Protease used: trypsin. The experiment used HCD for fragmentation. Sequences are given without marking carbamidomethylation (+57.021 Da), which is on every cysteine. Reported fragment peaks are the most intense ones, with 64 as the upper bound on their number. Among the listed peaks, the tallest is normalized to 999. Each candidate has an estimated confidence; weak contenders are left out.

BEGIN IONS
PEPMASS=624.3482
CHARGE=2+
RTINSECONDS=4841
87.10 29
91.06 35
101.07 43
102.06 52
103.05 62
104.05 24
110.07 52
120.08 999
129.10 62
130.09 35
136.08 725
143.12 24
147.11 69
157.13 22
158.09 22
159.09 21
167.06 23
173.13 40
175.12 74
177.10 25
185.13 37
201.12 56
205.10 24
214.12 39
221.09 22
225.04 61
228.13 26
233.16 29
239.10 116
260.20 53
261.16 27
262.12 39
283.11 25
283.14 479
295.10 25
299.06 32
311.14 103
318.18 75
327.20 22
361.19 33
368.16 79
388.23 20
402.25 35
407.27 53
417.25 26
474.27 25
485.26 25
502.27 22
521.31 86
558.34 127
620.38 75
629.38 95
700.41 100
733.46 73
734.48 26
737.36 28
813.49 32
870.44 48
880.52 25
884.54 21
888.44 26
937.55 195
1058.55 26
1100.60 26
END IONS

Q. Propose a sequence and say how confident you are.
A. FYGFLVNFLK [99%]

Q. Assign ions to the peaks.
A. 120.08 is immonium F, 136.08 is immonium Y, 283.14 is a2, 937.55 is y8, 311.14 is b2, 521.31 is y4, 368.16 is b3, 318.18 is GFL internal, 620.38 is y5, 733.46 is y6, 147.11 is y1, 129.10 is y1-H2O, 407.27 is y3, 260.20 is y2, 214.12 is VN internal, 262.12 is NF internal, 130.09 is y1-NH3, 361.19 is VNF internal, 233.16 is FL-CO internal, 261.16 is FL internal, 417.25 is GFLV internal, 474.27 is FLVN internal, 177.10 is GF-CO internal, 205.10 is GF internal, 327.20 is LVN internal, 221.09 is YG internal

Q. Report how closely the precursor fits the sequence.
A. The m/z calculates to 624.3448, so the error is +5.5 ppm.

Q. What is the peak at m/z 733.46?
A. mz=733.46; ion=y6; description=the last 6 residues (LVNFLK), charge 1+